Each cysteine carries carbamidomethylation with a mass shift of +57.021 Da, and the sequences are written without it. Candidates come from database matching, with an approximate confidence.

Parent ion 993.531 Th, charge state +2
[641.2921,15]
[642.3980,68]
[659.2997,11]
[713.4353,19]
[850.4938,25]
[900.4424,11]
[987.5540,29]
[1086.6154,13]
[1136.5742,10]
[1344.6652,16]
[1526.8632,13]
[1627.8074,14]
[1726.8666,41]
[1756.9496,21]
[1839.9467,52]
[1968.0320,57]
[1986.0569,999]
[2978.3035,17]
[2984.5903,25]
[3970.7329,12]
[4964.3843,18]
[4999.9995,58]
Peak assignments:
  642.3980 y5+
  713.4353 y6+ +A
  850.4938 y7+ +H
  987.5540 y8+ +H
  1086.6154 y9+ +V
  1526.8632 y13+
  1756.9496 y15+ +TE
  659.2997 b6+
  900.4424 b8+ +QL
  1136.5742 b10+ +VH
  1344.6652 b12+ +HA
  1627.8074 b14+ +PW
  1726.8666 b15+ +V
  1839.9467 b16+ +L
  641.2921 b6-H2O+
  1986.0569 prec+
Candidates:
1) TQTEQAQLVHHAPWVLK	very strong, 99%
Monoisotopic mass: 1985.0483 Da; Explained intensity: 88%; Bond coverage: 11 of 16; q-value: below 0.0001; Neutral mass: 1985.047 Da

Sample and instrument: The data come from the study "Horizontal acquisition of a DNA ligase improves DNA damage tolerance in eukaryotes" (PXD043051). The sample was prepared from Adineta vaga. Sample details: material: whole animal soluble protein extract. Protease: trypsin. Instrument of acquisition: timsTOF Pro.